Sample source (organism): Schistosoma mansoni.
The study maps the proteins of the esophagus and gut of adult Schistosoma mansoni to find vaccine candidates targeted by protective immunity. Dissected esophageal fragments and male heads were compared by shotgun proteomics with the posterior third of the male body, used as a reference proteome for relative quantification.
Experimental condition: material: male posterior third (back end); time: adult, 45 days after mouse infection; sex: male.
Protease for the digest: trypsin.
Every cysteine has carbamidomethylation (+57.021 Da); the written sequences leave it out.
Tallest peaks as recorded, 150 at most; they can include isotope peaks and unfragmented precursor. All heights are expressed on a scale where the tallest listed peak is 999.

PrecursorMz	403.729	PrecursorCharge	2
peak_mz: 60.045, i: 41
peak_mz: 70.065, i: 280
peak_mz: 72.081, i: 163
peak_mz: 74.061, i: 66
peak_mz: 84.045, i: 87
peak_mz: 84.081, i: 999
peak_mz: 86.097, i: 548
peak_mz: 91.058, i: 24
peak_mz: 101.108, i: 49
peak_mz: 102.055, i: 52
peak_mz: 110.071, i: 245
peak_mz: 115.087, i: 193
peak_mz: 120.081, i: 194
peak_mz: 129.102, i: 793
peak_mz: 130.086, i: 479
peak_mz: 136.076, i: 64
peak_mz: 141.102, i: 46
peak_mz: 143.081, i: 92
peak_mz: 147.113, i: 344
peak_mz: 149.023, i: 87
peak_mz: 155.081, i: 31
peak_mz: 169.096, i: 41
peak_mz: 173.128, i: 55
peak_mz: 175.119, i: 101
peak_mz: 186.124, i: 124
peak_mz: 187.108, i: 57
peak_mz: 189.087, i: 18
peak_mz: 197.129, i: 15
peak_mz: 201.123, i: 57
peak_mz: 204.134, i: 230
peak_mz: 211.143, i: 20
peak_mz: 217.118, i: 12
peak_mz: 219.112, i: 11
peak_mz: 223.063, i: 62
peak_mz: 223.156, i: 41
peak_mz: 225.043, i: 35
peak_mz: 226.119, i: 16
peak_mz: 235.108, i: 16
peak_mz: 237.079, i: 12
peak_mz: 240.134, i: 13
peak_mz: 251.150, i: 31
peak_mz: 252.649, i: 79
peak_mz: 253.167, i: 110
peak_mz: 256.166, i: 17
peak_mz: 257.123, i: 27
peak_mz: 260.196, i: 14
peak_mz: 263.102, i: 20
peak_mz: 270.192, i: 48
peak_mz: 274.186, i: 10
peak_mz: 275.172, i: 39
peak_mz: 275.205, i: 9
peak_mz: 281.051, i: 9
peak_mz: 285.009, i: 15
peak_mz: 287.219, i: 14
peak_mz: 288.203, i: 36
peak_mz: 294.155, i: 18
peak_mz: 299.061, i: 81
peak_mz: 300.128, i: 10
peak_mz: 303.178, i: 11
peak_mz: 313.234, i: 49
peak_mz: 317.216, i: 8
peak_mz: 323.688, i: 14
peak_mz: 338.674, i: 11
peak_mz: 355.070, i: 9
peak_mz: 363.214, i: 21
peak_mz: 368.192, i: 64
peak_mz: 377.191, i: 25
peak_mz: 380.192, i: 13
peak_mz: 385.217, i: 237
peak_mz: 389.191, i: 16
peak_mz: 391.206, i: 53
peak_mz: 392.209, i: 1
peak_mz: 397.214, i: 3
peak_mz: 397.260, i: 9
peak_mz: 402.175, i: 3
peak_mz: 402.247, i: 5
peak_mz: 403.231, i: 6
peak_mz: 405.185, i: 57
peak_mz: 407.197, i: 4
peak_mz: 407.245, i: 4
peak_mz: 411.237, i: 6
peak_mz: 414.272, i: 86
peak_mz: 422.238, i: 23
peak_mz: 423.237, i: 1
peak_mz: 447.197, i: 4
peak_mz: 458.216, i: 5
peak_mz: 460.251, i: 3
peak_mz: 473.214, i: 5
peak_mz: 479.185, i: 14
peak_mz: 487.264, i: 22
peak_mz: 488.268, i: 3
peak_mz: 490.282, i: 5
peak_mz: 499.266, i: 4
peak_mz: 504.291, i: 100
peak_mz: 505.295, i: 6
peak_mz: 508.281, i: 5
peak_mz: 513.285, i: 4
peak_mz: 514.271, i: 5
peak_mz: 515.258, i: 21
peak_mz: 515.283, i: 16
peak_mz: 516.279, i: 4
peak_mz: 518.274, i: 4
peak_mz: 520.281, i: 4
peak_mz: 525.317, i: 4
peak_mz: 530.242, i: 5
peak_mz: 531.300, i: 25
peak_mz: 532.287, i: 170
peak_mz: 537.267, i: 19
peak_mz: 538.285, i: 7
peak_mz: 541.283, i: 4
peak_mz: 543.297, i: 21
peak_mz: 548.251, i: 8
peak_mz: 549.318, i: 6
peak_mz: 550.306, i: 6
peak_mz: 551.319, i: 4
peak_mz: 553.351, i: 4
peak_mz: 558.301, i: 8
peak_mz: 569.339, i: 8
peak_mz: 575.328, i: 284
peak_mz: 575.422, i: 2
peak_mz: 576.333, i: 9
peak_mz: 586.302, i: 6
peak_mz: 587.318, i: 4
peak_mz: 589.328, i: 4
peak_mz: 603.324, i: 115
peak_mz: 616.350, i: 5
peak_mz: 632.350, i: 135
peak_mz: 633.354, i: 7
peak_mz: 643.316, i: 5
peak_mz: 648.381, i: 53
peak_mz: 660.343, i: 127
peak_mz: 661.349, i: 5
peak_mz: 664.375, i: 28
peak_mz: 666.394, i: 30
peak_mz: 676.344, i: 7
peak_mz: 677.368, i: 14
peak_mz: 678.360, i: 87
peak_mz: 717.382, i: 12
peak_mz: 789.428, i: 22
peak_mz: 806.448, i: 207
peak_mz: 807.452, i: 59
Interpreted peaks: 147.11 y1 +K | 204.13 y2 +G | 275.17 y3 +A | 422.24 y4 +F | 537.27 y5 +D | 270.19 b2 +LR | 385.22 b3 +D | 532.29 b4 +F | 603.32 b5 +A | 660.34 b6 +G | 129.10 y1-H2O | 130.09 y1-NH3 | 186.12 y2-H2O | 187.11 y2-NH3 | 676.34 y6-NH3 | 338.67 y6-NH3^2+ | 253.17 b2-NH3 | 368.19 b3-NH3 | 514.27 b4-H2O | 515.26 b4-NH3 | 586.30 b5-NH3 | 643.32 b6-NH3 | 504.29 a4 | 575.33 a5 | 632.35 a6 | 806.45 precursor | 84.08 imm(K-NH3) | 86.10 imm(L/I) | 101.11 imm(K) | 120.08 imm(F) | 423.24 y4 iso1 | 505.30 a4 iso1 | 576.33 a5 iso1 | 633.35 a6 iso1 | 661.35 b6 iso1 | 807.45 precursor iso1
Ranked matches:
1. LRDFAGK - almost certain, 99%
Modified residues: none; Chemical formula: C36H59N11O10; Calculated monoisotopic mass: 805.4446 Da; Share of listed intensity explained: 63%; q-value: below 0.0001; Residues the ladder does not order: L1-R2